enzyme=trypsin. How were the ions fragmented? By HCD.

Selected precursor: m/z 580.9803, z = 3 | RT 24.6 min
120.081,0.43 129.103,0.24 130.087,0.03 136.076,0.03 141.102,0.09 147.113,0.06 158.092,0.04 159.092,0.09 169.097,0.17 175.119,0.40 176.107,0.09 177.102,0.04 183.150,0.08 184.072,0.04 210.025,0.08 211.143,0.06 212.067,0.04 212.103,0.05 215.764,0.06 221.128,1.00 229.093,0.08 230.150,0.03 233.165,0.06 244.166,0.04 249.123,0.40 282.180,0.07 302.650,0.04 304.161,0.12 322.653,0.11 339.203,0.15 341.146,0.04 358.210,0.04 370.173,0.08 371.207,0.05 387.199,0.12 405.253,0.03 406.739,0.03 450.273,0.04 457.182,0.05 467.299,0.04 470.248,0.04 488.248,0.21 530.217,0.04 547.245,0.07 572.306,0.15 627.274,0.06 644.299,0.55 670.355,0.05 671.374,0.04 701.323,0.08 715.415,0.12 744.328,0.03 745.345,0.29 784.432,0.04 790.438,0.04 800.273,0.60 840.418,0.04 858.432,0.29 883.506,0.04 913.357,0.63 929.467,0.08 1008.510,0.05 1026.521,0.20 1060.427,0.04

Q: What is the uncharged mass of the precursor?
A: First m/z − 1.00728, then × 3: 1739.919 Da.

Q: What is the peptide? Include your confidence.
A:
1. FTKPLQPALTPNEER (prob. 99%)

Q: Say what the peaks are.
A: a2 at 221.13 | y5 at 644.30 | imm F at 120.08 | y1 at 175.12 | b2 at 249.12 | y6 at 745.35 | y7 at 858.43 | y9 at 1026.52 | internal PA at 169.10 | internal PLQ at 339.20 | y2 at 304.16 | b6 at 715.42 | y5²⁺ at 322.65 | internal PA-CO at 141.10 | y8 at 929.47 | internal PL-CO at 183.15 | y4 at 547.25 | internal PAL at 282.18 | internal PL at 211.14 | y5-NH3 at 627.27 | y9-H2O at 1008.51 | internal PN at 212.10 | b6²⁺ at 358.21 | b8 at 883.51 | y1-NH3 at 158.09 | y7-H2O at 840.42 | y4-NH3 at 530.22 | internal PNE at 341.15 | internal KPLQ at 467.30 | b7²⁺ at 406.74 | internal TK at 230.15

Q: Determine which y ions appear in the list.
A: y1, y2, y4, y5, y6, y7, y8 and y9.

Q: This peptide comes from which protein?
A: Titin (A0A0S4MK01), residues 3645 to 3659.

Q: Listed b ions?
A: b2, b6, b7 and b8.

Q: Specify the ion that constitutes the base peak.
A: The annotation at m/z 221.128 is a2, which stands for the first 2 residues (FT), charge 1+, minus CO.